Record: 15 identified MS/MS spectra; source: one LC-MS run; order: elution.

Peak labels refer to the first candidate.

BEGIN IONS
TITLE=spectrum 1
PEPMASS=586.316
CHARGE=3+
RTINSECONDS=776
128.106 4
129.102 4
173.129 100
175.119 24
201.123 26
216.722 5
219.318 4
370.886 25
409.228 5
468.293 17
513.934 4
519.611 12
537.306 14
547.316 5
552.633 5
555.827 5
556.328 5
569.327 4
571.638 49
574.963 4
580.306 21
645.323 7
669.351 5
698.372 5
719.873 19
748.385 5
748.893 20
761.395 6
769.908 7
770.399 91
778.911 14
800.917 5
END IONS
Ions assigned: y1 (175.119); y4 (468.293); y10 2+ (555.827); y14 2+ (778.911); y14 3+ (519.611); y15 3+ (552.633); b2 (201.123); b12 2+ (645.323); y10-NH3 2+ (547.316); y12-NH3 2+ (669.351); y13-NH3 2+ (719.873); y14-H2O 2+ (769.908); y14-NH3 2+ (770.399); a2 (173.129); precursor-H2O 3+ (580.306); y10 2+ 13C (556.328)
Top hit: TVTTEDRTTGARPVPR (90%)

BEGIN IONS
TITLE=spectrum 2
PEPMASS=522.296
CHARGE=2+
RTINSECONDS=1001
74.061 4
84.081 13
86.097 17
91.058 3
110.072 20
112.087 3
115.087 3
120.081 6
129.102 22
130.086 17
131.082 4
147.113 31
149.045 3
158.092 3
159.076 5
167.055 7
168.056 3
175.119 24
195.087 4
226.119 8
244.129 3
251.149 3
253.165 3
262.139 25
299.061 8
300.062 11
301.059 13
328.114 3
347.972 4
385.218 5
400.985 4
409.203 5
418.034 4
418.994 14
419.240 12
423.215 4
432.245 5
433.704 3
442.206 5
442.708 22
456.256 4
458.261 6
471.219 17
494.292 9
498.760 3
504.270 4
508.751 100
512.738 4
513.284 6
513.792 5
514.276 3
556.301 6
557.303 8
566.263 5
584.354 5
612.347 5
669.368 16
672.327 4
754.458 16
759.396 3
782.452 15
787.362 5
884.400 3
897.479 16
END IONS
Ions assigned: y1 (147.113); y2 (262.139); y4 (432.245); b3 (385.218); b5 (612.347); b6 (669.368); b7 (782.452); b8 (897.479); y1-H2O (129.102); y1-NH3 (130.086); y2-H2O (244.129); b2-NH3 (253.165); a5 (584.354); a7 (754.458); imm K-NH3 (84.081); imm L/I (86.097); imm R-NH3 (112.087)
Top hit: LRDQVGIDK (99%)

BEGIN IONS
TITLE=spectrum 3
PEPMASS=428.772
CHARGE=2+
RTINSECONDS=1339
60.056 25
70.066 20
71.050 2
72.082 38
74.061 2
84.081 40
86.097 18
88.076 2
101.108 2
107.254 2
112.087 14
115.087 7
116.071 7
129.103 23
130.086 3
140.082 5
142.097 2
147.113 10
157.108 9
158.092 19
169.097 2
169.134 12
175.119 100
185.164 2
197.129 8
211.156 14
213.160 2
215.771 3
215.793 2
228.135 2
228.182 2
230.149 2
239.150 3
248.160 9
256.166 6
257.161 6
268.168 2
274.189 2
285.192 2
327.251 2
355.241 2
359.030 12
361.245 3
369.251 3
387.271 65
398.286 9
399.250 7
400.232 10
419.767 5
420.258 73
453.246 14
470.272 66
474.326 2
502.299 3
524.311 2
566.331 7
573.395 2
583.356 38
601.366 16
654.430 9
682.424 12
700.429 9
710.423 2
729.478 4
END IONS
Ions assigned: y1 (175.119); y2 (274.189); y3 (387.271); y4 (502.299); y5 (601.366); y6 (700.429); b3 (355.241); b4 (470.272); b5 (583.356); b6 (682.424); y1-H2O (157.108); y1-NH3 (158.092); y2-NH3 (257.161); b2-NH3 (239.150); b4-NH3 (453.246); b5-NH3 (566.331); a2 (228.182); a3 (327.251); a6 (654.430); precursor-H2O 2+ (419.767); precursor-NH3 2+ (420.258); internal LV-CO (185.164); internal LV (213.160); imm V (72.082); imm L/I (86.097); imm R-NH3 (112.087)
Top hit: RVVDLVR (99%)
Apparently also in the isolation window: KGVVLLTK [z=2] - y1 (147.113); y2 (248.160); b3 (285.192); y3 (361.245); y4 (474.326); y5 (573.395)

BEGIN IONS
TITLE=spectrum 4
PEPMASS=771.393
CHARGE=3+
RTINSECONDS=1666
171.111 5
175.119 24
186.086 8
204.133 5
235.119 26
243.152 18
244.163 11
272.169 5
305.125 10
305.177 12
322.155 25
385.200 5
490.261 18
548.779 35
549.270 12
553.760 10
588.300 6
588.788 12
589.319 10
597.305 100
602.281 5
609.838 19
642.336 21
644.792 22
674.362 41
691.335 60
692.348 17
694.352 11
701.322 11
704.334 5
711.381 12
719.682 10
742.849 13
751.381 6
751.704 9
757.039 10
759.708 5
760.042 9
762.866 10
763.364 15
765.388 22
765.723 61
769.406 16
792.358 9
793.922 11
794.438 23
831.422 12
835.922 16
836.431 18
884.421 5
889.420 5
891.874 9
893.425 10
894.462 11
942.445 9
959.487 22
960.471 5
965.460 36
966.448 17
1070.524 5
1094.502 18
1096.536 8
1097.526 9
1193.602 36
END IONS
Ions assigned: y1 (175.119); y2 (272.169); y4 2+ (243.152); y6 (711.381); y11 2+ (609.838); y12 2+ (674.362); y15 2+ (835.922); y16 2+ (893.425); b5 (642.336); b8 (965.460); b9 (1094.502); b11 2+ (644.792); y5-NH3 (597.305); y16-H2O 2+ (884.421); b13-H2O 2+ (742.849); precursor-H2O 3+ (765.388); precursor-NH3 3+ (765.723); internal GL (171.111); y15 2+ 13C (836.431)
Top hit: AWLRDHADEHGLTVPERGPR (90%)

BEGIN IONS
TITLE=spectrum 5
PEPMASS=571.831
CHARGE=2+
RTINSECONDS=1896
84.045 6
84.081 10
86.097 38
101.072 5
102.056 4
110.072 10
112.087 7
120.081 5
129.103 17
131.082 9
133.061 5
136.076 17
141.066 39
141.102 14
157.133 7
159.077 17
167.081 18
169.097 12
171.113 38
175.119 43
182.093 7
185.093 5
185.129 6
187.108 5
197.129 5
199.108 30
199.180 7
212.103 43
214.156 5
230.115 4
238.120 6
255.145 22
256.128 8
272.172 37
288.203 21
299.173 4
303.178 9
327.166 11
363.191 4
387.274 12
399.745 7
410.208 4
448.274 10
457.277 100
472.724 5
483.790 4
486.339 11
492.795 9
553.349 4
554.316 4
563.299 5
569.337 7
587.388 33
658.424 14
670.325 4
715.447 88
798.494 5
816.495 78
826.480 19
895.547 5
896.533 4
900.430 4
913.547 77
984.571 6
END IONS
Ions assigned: y1 (175.119); y2 (288.203); y3 (387.274); y4 (486.339); y5 (587.388); y6 (658.424); y7 (715.447); y8 (816.495); y9 (913.547); y9 2+ (457.277); y10 2+ (492.795); b2 (159.077); b3 (230.115); b4 (327.166); y8-H2O 2+ (399.745); y9-H2O 2+ (448.274); y10-H2O 2+ (483.790); b2-H2O (141.066); b3-H2O (212.103); b5-H2O (410.208); a2 (131.082); a4 (299.173); internal AP-CO (141.102); internal AP (169.097); internal PT-CO (171.113); internal PT (199.108); internal PTG-H2O (238.120); internal PTG (256.128); imm L/I (86.097); imm R-NH3 (112.087)
Top hit: GTAPTGATVVLR (99%)

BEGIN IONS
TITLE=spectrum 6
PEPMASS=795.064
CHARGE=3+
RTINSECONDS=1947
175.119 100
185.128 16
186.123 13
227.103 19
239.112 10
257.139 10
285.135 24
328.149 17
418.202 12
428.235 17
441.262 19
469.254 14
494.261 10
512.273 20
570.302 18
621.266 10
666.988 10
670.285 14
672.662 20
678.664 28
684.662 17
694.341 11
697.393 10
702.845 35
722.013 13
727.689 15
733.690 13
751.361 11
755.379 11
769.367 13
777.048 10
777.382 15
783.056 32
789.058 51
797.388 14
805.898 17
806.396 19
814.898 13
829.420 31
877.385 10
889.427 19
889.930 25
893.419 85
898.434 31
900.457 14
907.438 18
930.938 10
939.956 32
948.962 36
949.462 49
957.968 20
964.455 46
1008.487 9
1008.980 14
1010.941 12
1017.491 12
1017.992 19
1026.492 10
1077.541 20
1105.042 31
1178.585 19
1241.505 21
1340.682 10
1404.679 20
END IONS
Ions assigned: y1 (175.119); y13 2+ (814.898); y15 2+ (907.438); y16 2+ (957.968); y17 2+ (1026.492); y17 3+ (684.662); y18 3+ (733.690); b2 (185.128); b4 (469.254); b5 (570.302); b7 (755.379); b19 2+ (1105.042); y3-H2O (428.235); y13-H2O 2+ (805.898); y13-NH3 2+ (806.396); y15-H2O 2+ (898.434); y16-H2O 2+ (948.962); y16-NH3 2+ (949.462); y17-H2O 2+ (1017.491); y17-NH3 2+ (1017.992); b8-NH3 2+ (418.202); b10-NH3 (1077.541); a4 (441.262); precursor-H2O 3+ (789.058)
Top hit: IAFHTGQPIEQIERDSDRDR (90%)

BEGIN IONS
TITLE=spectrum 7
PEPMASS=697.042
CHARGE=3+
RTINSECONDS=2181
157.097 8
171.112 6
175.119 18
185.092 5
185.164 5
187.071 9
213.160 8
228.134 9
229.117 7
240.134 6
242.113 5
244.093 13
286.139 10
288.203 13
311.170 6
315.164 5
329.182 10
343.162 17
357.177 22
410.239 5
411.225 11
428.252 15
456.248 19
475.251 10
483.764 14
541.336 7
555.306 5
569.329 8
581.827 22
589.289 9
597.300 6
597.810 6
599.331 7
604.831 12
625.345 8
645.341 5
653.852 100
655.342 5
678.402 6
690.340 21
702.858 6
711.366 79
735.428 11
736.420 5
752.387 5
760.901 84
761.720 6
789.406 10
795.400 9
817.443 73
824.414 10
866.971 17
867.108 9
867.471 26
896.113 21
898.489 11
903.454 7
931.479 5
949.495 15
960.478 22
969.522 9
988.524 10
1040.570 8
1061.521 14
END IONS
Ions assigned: y1 (175.119); y6 (599.331); y10 2+ (483.764); y12 2+ (581.827); y13 2+ (625.345); y14 2+ (653.852); y15 2+ (711.366); y16 2+ (760.901); y17 2+ (817.443); y18 2+ (866.971); y21 2+ (988.524); b2 (171.112); b3 (228.134); b4 (357.177); b5 (456.248); b6 (569.329); y10-NH3 (949.495); y10-NH3 2+ (475.251); y14-NH3 2+ (645.341); y15-NH3 2+ (702.858); y16-NH3 2+ (752.387); a4 (329.182); a5 (428.252); a6 (541.336); internal SP-CO (157.097); internal SP (185.092); internal VL-CO (185.164); internal GE (187.071); internal VL (213.160); internal EV (229.117); internal PAA (240.134); internal GSP (242.113); internal GGE (244.093); internal GEV (286.139); internal VPGG (311.170); internal GGEV (343.162); y18 2+ 13C (867.471)
Top hit: LGGEVLVDGSPVPGGRPAAANR (99%)
Apparently also in the isolation window: LGYTGNVTGEDLR [z=2] - y2 (288.203); y6 (690.340); y7 (789.406); y8 (903.454); y9 (960.478); y10 (1061.521)

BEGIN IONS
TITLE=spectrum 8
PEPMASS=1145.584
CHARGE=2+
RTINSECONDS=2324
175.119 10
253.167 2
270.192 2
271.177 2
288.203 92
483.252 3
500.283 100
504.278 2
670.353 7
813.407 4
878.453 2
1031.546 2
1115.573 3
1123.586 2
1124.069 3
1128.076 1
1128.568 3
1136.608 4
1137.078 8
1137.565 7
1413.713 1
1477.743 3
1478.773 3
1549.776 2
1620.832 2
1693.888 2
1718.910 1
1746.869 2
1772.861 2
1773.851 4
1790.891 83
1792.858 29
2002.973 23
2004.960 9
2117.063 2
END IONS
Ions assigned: y1 (175.119); y2 (288.203); y4 (500.283); y7 (813.407); y14 (1549.776); y15 (1620.832); b2 (270.192); b6 (670.353); b8 (878.453); b14 (1477.743); b17 (1790.891); b19 (2002.973); y2-NH3 (271.177); y4-NH3 (483.252); b2-NH3 (253.167); b17-H2O (1772.861); b17-NH3 (1773.851); precursor-NH3 2+ (1137.078)
Top hit: LREAAEAHGAWLTAPTDPDLR (90%)

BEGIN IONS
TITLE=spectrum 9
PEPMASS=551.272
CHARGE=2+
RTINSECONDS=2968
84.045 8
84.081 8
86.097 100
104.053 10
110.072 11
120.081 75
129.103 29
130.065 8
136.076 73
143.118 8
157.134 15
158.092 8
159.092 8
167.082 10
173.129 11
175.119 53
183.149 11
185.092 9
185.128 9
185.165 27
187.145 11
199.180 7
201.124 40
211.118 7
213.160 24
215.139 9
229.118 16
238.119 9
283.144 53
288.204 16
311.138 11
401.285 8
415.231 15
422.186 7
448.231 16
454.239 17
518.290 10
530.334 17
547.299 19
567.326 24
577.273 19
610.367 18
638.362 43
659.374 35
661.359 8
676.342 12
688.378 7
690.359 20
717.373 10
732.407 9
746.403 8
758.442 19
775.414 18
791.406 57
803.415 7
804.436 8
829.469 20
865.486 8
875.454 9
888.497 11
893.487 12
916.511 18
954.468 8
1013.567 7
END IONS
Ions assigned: y1 (175.119); y3 (448.231); y4 (577.273); y5 (690.359); y6 (791.406); y7 (954.468); b2 (311.138); y1-NH3 (158.092); a2 (283.144); internal TL-CO (187.145); internal TL (215.139); imm E-H2O (84.045); imm L/I (86.097); imm F (120.081); imm Y (136.076); imm W (159.092)
Top hit: FYTLESWR (99%)

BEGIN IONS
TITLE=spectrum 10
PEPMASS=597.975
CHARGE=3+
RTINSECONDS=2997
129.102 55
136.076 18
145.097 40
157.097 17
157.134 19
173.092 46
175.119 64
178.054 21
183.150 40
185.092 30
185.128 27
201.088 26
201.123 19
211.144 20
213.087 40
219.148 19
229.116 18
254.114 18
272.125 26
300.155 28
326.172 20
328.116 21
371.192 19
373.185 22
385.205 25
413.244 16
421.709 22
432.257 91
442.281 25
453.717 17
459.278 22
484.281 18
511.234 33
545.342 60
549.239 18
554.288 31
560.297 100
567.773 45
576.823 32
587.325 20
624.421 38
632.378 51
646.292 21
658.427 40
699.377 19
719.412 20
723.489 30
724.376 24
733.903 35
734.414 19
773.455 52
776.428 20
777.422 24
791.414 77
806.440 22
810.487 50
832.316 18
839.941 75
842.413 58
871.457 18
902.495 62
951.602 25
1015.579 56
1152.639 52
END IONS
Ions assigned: y5 (632.378); y6 (719.412); y7 (806.440); b2 (173.092); b7 (699.377); y1-H2O (129.102); a2 (145.097)
Top hit: TAIAEVNADTSSPFQLK (90%)
Apparently also in the isolation window: LPDDAKHLEDLISVAR [z=3] - y1 (175.119); b2 (211.144); b3 (326.172); y4 (432.257); y5 (545.342); y6 (658.427); y7 (773.455); y8 (902.495); y9 (1015.579); y10 (1152.639)

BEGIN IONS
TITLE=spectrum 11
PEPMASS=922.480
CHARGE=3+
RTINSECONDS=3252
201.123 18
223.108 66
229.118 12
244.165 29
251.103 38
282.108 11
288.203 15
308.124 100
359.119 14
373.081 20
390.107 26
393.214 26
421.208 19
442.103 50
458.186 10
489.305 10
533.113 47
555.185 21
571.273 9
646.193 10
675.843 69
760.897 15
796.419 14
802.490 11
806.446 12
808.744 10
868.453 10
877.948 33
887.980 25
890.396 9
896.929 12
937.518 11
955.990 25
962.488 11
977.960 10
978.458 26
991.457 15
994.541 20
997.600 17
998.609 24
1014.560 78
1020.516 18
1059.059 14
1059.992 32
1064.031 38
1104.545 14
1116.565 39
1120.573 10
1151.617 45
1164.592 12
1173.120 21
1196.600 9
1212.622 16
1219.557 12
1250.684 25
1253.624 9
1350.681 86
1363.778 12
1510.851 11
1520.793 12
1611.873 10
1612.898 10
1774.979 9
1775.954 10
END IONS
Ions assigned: y4 (489.305); y7 (802.490); y9 (1014.560); y10 (1151.617); y11 (1250.684); y12 (1363.778); y13 (1510.851); y14 (1611.873); y14 2+ (806.446); y15 (1774.979); y15 2+ (887.980); y16 2+ (937.518); y17 2+ (994.541); y18 2+ (1059.059); y19 2+ (1116.565); y20 2+ (1173.120); b2 (251.103); b3 (308.124); b4 (421.208); b9 (991.457); b22 2+ (1253.624); y20-NH3 2+ (1164.592); a2 (223.108); a4 (393.214); internal LD-CO (201.123); internal LD (229.118); internal DEN (359.119); internal DENV (458.186)
Top hit: SYGLLDENVYTFIVHPDANKTQIK (99%)

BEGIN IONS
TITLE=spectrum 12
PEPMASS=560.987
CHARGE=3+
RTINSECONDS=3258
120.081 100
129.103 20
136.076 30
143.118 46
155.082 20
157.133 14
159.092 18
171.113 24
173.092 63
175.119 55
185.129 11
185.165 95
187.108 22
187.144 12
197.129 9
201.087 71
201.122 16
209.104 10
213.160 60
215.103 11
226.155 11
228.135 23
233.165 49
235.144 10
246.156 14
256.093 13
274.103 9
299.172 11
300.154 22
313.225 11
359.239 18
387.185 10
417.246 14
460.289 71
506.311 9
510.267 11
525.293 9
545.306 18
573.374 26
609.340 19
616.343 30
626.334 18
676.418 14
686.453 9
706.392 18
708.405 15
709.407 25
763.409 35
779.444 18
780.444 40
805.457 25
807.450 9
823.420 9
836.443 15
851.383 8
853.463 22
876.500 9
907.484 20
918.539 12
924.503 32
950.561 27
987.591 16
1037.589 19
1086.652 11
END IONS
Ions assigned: y1 (175.119); y3 (417.246); y4 (545.306); y5 (616.343); y6 (763.409); y7 (876.500); b2 (213.160); b7 (706.392); b8 (805.457); b9 (918.539); a2 (185.165); imm F (120.081)
Top hit: VLLGHADVLFAQLER (99%)
Apparently also in the isolation window: FIDTGLLANLTGHGVR [z=3] - y5 (525.293); y6 (626.334); y8 (853.463); y9 (924.503); y10 (1037.589)

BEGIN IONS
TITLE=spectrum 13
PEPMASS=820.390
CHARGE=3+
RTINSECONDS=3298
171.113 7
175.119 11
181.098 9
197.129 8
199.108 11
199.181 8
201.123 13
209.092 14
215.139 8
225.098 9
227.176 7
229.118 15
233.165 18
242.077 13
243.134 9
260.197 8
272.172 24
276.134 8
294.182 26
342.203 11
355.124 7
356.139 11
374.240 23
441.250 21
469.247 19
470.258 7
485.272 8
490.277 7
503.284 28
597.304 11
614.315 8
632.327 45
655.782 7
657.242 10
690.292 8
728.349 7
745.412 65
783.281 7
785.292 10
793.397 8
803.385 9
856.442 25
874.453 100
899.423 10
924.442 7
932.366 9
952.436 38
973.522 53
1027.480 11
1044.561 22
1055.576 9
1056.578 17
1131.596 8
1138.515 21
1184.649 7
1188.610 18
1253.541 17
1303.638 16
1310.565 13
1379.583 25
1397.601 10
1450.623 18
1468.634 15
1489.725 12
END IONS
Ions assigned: y2 (260.197); y3 (374.240); y4 (503.284); y5 (632.327); y6 (745.412); y7 (874.453); y8 (973.522); y9 (1044.561); y10 (1131.596); y11 (1188.610); y12 (1303.638); y13 (1489.725); y4-H2O (485.272); y5-H2O (614.315); y7-H2O (856.442); b2-H2O (209.092); b4-H2O (469.247); b5-H2O (597.304); b8-H2O (952.436); b9-H2O (1138.515); b10-H2O (1253.541); b11-H2O (1310.565); b11-H2O 2+ (655.782); b12-H2O (1397.601); b13-H2O (1468.634); a2 (199.108); internal AV (171.113); internal VE-CO (201.123); internal EL-CO (215.139); internal SH (225.098); internal VE (229.118); internal EL (243.134); internal FQ (276.134); internal VEL (342.203); internal SHM (356.139)
Top hit: EPLFQSHMWDGSAVELEENLK (99%)

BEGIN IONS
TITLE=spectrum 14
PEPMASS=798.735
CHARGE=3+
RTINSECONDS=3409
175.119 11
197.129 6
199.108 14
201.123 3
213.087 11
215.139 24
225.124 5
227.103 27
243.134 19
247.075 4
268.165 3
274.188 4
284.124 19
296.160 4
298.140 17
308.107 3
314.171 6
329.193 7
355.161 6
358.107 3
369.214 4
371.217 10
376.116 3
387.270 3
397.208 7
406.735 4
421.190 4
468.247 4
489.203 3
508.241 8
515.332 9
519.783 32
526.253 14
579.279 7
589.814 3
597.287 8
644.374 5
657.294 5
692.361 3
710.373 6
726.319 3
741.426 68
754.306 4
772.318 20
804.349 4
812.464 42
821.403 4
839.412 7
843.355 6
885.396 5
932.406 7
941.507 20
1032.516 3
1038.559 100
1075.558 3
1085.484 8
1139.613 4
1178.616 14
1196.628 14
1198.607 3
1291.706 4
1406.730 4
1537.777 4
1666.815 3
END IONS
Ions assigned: y1 (175.119); y2 (274.188); y3 (387.270); y4 (515.332); y5 (644.374); y6 (741.426); y6 2+ (371.217); y7 (812.464); y7 2+ (406.735); y8 (941.507); y9 (1038.559); y9 2+ (519.783); y10 (1139.613); y11 (1196.628); b2 (243.134); b3 (314.171); b5 (526.253); b6 (597.287); b7 (710.373); b8 (839.412); b10 (1085.484); y11-H2O (1178.616); y11-H2O 2+ (589.814); y12-H2O (1291.706); y13-H2O (1406.730); y14-H2O (1537.777); y15-H2O (1666.815); b2-H2O (225.124); b3-H2O (296.160); b5-H2O (508.241); b6-H2O (579.279); b7-H2O (692.361); b8-H2O (821.403); a2 (215.139); internal TP (199.108); internal PD (213.087); internal PE (227.103); internal MD (247.075); internal APD (284.124); internal PEA (298.140); internal PEQ (355.161); internal EMD-H2O (358.107); internal LGTP (369.214); internal EMD (376.116); internal LAPD (397.208); internal PEQL (468.247); internal LEMD (489.203); internal PDALEM (657.294)
Top hit: ELAPDALEMDLGTPEAPEQLVR (99%)

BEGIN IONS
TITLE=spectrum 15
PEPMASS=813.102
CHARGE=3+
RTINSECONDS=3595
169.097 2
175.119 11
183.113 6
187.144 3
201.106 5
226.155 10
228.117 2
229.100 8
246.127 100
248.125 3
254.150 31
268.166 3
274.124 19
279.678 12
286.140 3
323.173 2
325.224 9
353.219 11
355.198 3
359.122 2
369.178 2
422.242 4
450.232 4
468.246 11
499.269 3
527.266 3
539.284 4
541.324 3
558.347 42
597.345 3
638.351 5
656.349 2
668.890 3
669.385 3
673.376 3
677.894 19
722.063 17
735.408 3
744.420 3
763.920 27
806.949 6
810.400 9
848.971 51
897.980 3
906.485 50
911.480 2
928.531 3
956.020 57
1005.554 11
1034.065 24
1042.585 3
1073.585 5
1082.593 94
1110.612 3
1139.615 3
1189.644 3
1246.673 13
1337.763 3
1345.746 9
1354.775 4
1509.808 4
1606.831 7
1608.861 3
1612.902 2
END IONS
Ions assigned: y1 (175.119); y5 (558.347); y5 2+ (279.678); y6 (673.376); y12 (1354.775); y12 2+ (677.894); y13 2+ (735.408); y14 2+ (763.920); y16 2+ (848.971); y17 2+ (906.485); y18 2+ (956.020); y19 2+ (1005.554); y20 2+ (1034.065); y21 2+ (1082.593); y21 3+ (722.063); b2 (274.124); b5 (527.266); y5-NH3 (541.324); y6-NH3 (656.349); y12-NH3 (1337.763); y12-H2O 2+ (668.890); y12-NH3 2+ (669.385); y14-NH3 (1509.808); y15-NH3 (1608.861); y17-NH3 2+ (897.980); y21-H2O 2+ (1073.585); a2 (246.127); a5 (499.269); internal PGV (254.150); internal LPG (268.166); internal VDA (286.140); internal PGVV (353.219); internal PGVVD (468.246); internal PGVVDA (539.284)
Top hit: C[Carbamidomethyl]LPGVVDAVGDQVEVLLDGGIRR (99%)

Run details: The biological material was derived from Frankia alni ACN14a. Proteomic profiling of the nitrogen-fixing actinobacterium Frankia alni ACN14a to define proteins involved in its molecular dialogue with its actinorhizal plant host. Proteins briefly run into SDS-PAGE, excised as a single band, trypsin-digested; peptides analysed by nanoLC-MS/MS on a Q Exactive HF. The sample: strain: ACN14a. Proteins were proteolysed with trypsin.